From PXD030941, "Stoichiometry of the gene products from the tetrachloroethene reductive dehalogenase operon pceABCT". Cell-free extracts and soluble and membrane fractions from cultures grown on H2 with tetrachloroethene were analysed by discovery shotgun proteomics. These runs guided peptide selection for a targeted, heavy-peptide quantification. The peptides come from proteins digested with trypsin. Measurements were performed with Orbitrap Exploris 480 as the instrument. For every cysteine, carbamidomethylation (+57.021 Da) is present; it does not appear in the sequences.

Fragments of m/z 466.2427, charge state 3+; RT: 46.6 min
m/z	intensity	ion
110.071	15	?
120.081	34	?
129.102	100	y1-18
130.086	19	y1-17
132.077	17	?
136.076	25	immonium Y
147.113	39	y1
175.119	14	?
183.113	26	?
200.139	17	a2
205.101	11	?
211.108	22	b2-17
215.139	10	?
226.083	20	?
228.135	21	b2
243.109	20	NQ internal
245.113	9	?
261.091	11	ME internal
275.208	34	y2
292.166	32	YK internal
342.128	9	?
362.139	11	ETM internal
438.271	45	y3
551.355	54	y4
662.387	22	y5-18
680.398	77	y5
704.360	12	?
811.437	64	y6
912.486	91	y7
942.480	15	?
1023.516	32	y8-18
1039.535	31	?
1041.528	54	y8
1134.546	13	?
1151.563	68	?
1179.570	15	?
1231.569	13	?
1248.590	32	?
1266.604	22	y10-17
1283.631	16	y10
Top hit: LNQETMELYKK (confidence 99%)
Theoretical neutral mass: 1395.7068 Da
Precursor mass error: -0.4 ppm
Matched intensity: 69%
Cleavages seen: 10 of 10
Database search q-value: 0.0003
Order not shown by the fragments: none